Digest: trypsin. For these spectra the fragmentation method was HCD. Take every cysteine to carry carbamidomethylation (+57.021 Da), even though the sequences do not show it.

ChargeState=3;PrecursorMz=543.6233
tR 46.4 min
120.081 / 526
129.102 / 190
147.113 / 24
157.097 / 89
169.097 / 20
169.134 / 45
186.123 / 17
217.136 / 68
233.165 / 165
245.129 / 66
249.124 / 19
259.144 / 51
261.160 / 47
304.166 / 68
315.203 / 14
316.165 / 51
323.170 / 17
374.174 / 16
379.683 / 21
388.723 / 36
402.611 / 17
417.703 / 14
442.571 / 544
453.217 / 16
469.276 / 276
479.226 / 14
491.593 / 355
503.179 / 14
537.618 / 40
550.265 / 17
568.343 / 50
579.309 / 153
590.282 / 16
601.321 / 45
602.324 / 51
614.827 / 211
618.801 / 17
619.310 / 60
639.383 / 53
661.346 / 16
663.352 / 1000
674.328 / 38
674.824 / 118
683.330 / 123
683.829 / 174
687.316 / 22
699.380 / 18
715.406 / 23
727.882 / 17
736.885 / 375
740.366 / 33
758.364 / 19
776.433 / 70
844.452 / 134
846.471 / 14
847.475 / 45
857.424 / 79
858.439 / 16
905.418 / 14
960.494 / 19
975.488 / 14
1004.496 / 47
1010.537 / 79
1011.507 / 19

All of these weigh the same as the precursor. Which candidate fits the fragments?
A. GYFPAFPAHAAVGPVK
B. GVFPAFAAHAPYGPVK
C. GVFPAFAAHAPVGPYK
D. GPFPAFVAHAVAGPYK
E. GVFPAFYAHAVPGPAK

Candidate E, GVFPAFYAHAVPGPAK.

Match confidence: almost certain
What each peak is:
y13++: 663.352
y13+++: 442.571
F immonium: 120.081
y14++: 736.885
y14+++: 491.593
y5: 469.276
y12++: 614.827
a2: 129.102
y11++: 579.309
b2: 157.097
y10: 1010.537
y8: 776.433
b3: 304.166
int FP: 245.129
y7: 639.383
int FPA: 316.165
y6: 568.343
y9: 847.475
precursor-H2O+++: 537.618
y8++: 388.723
y1: 147.113
int PA: 169.097
int PAFYA: 550.265
int PGPA: 323.170
y3: 315.203
int PAFY: 479.226